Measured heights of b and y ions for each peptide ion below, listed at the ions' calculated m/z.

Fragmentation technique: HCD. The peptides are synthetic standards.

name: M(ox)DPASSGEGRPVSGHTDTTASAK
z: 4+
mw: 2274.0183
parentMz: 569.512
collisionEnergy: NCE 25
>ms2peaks
263.07: 2063 b2 | 431.16: 119 b4 | 495.59: 206 y15 3+ | 586.62: 334 y18 3+ | 615.63: 1290 y19 3+ |
671.66: 9999 y21 3+ | 710.00: 519 y22 3+ | 742.88: 122 y15 2+ | 794.39: 144 y8 | 879.42: 119 y18 2+ |
922.94: 635 y19 2+ | 958.46: 173 y20 2+
//

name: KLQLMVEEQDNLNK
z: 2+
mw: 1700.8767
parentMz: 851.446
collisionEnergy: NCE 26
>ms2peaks
147.11: 2253 y1 | 242.19: 1278 b2 | 261.16: 6147 y2 | 370.24: 3462 b3 | 374.24: 2481 y3 |
483.33: 5361 b4 | 488.28: 6122 y4 | 603.31: 5229 y5 | 614.37: 5322 b5 | 664.83: 735 b11 2+ |
713.44: 6567 b6 | 721.37: 1060 b12 2+ | 730.86: 1008 y12 2+ | 731.37: 3750 y6 | 778.39: 1100 b13 2+ |
787.40: 965 y13 2+ | 860.41: 3964 y7 | 971.52: 2340 b8 | 989.45: 8925 y8 | 1088.52: 9999 y9 |
1099.58: 2043 b9 | 1214.61: 4270 b10 | 1219.56: 7460 y10 | 1328.65: 1103 b11 | 1332.65: 6030 y11 |
1441.74: 1971 b12 | 1460.70: 2551 y12 | 1573.79: 816 y13
//

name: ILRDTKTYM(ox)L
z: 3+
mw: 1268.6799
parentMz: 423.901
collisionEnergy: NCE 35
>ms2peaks
132.10: 5024 y1 | 227.18: 807 b2 | 279.14: 908 y2 | 364.23: 370 b6 2+ | 383.28: 1490 b3 |
414.75: 1709 b7 2+ | 496.28: 1362 b8 2+ | 498.30: 9999 b4 | 522.26: 682 y8 2+ | 578.81: 720 y9 2+ |
599.35: 961 b5 | 727.45: 2780 b6 | 828.49: 420 b7
//

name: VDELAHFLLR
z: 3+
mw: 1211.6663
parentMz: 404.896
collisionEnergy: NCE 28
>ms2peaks
175.12: 2420 y1 | 215.10: 1350 b2 | 288.20: 1914 y2 | 343.21: 4550 y5 2+ | 378.73: 2563 y6 2+ |
401.29: 1697 y3 | 435.27: 2322 y7 2+ | 499.79: 2876 y8 2+ | 548.36: 3964 y4 | 557.31: 9999 y9 2+ |
685.41: 5019 y5 | 756.45: 3706 y6 | 869.54: 1676 y7
//

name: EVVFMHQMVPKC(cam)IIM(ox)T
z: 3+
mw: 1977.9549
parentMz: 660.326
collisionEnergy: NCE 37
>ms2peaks
120.07: 4816 y1 | 229.12: 9999 b2 | 267.10: 8529 y2 | 328.19: 1599 b3 | 475.26: 1407 b4 |
743.35: 4594 b6 | 871.41: 4040 b7 | 878.45: 6259 y7 | 1002.45: 2776 b8 | 1101.52: 1175 b9
//

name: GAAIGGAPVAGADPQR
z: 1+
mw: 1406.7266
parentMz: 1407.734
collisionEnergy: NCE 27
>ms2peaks
175.12: 143 y1 | 400.23: 9999 y3 | 515.26: 67 y4 | 643.32: 57 y6 | 694.39: 42 b9 |
714.35: 49 y7 | 765.43: 34 b10 | 910.47: 90 y9 | 981.51: 40 y10 | 1008.51: 157 b13 |
1038.53: 34 y11 | 1095.55: 36 y12 | 1208.64: 32 y13 | 1233.62: 57 b15 | 1279.68: 51 y14 |
1350.71: 24 y15
//

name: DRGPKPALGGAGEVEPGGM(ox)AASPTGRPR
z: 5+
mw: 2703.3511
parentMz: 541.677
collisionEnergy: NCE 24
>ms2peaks
272.14: 92 b2 | 272.17: 20 y2 | 304.84: 5 y9 3+ | 329.16: 23 b3 | 340.86: 17 b11 3+ |
342.20: 36 y6 2+ | 353.85: 68 y10 3+ | 359.86: 52 b12 3+ | 361.70: 10 b7 2+ | 372.86: 59 y11 3+ |
385.72: 87 y7 2+ | 391.86: 65 y12 3+ | 402.88: 462 b13 3+ | 421.24: 330 y8 2+ | 424.22: 9999 y13 3+ |
426.21: 19 b4 | 435.90: 116 b14 3+ | 446.75: 30 b9 2+ | 456.75: 494 y9 2+ | 467.23: 81 y14 3+ |
475.26: 69 b10 2+ | 478.92: 85 b15 3+ | 500.25: 12 y15 3+ | 510.78: 245 b11 2+ | 530.27: 211 y10 2+ |
530.27: 211 b17 3+ | 539.29: 287 b12 2+ | 543.27: 8 y16 3+ | 549.28: 13 b18 3+ | 554.30: 88 b5 |
558.78: 211 y11 2+ | 587.29: 570 y12 2+ | 598.29: 11 b19 3+ | 603.81: 3242 b13 2+ | 635.82: 4023 y13 2+ |
653.35: 1905 b14 2+ | 683.39: 13 y6 | 700.34: 188 y14 2+ | 717.87: 1793 b15 2+ | 722.39: 12 b7 |
749.88: 33 y15 2+ | 794.91: 30 b17 2+ | 814.40: 15 y16 2+ | 823.42: 26 b18 2+ | 835.48: 25 b8 |
892.50: 8 b9 | 1206.62: 12 b13
//

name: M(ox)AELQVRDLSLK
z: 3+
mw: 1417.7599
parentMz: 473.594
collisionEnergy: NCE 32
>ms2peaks
147.11: 9999 y1 | 219.08: 1808 b2 | 260.20: 2279 y2 | 347.23: 1560 y3 | 348.12: 1922 b3 |
366.22: 685 y6 2+ | 415.76: 3327 y7 2+ | 460.31: 1346 y4 | 479.79: 3471 y8 2+ | 536.33: 8476 y9 2+ |
575.34: 1227 y5 | 600.85: 7035 y10 2+ | 636.37: 6567 y11 2+ | 731.44: 505 y6 | 830.51: 943 y7 |
958.57: 674 y8
//

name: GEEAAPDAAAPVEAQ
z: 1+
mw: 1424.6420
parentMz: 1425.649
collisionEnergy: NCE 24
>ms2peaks
147.08: 35 y1 | 218.11: 19 y2 | 316.11: 25 b3 | 347.16: 186 y3 | 387.15: 43 b4 |
446.22: 26 y4 | 458.19: 384 b5 | 543.28: 9999 y5 | 555.24: 266 b6 | 614.31: 5253 y6 |
670.27: 160 b7 | 685.35: 1356 y7 | 741.30: 893 b8 | 756.39: 1005 y8 | 812.34: 2198 b9 |
871.42: 53 y9 | 883.38: 9472 b10 | 968.47: 7929 y10 | 980.43: 207 b11 | 1039.51: 1380 y11 |
1079.50: 1760 b12 | 1110.54: 431 y12 | 1208.54: 2013 b13 | 1239.59: 300 y13 | 1279.58: 3169 b14
//

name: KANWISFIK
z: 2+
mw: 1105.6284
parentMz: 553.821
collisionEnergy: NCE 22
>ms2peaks
147.11: 4877 y1 | 200.14: 1269 b2 | 260.20: 1297 y2 | 494.30: 1542 y4 | 500.26: 655 b4 |
607.38: 1297 y5 | 613.35: 567 b5 | 700.38: 452 b6 | 793.46: 1555 y6 | 847.45: 3361 b7 |
907.50: 4419 y7 | 960.53: 5268 b8 | 978.54: 9999 y8
//

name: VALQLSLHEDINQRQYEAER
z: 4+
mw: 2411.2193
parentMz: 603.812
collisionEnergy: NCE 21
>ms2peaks
171.11: 2197 b2 | 284.20: 458 b3 | 375.20: 369 y3 | 412.26: 198 b4 | 553.80: 125 b10 2+ |
563.26: 280 y13 3+ | 600.96: 183 y14 3+ | 629.97: 1045 y15 3+ | 653.83: 381 y10 2+ | 667.66: 2384 y16 3+ |
710.35: 3442 y17 3+ | 711.34: 306 y11 2+ | 748.05: 9999 y18 3+ | 771.72: 4917 y19 3+ | 775.86: 221 y12 2+ |
944.45: 126 y15 2+ | 1000.99: 224 y16 2+
//

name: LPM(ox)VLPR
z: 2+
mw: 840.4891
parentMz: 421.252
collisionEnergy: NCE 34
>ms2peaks
175.12: 951 y1 | 211.14: 588 b2 | 272.17: 1033 y2 | 316.18: 155 y5 2+ | 364.71: 9999 y6 2+ |
385.26: 1268 y3 | 457.25: 338 b4 | 484.32: 3532 y4 | 631.36: 2522 y5 | 728.41: 641 y6
//

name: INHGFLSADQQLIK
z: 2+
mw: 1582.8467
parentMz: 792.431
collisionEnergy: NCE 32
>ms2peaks
147.11: 3598 y1 | 228.13: 830 b2 | 260.20: 3559 y2 | 365.19: 5703 b3 | 373.28: 1943 y3 |
422.21: 2496 b4 | 478.24: 823 b9 2+ | 501.34: 1166 y4 | 542.26: 2085 b10 2+ | 569.28: 4150 b5 |
606.29: 1817 b11 2+ | 629.40: 3017 y5 | 662.84: 487 b12 2+ | 678.87: 9999 y12 2+ | 682.37: 2871 b6 |
719.38: 1472 b13 2+ | 735.89: 2053 y13 2+ | 744.43: 1315 y6 | 769.40: 664 b7 | 815.46: 1828 y7 |
840.44: 856 b8 | 902.49: 5620 y8 | 955.46: 1686 b9 | 1015.58: 4694 y9 | 1083.52: 1319 b10 |
1162.65: 3315 y10 | 1211.58: 2413 b11 | 1219.67: 7939 y11 | 1324.66: 1454 b12 | 1356.73: 1053 y12 |
1437.75: 294 b13
//

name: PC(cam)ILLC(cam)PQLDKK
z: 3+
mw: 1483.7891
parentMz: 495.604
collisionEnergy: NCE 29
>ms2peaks
147.11: 2065 y1 | 258.09: 2946 b2 | 275.21: 3972 y2 | 364.72: 5014 y6 2+ | 371.17: 4035 b3 |
390.23: 855 y3 | 444.73: 2384 y7 2+ | 484.26: 8241 b4 | 501.28: 883 y8 2+ | 503.32: 1875 y4 |
557.82: 1108 y9 2+ | 597.34: 6845 b5 | 614.36: 3125 y10 2+ | 631.38: 961 y5 | 694.38: 1911 y11 2+ |
728.43: 9999 y6 | 757.37: 1814 b6 | 888.46: 1156 y7 | 982.48: 353 b8 | 1001.54: 465 y8 |
1114.63: 375 y9
//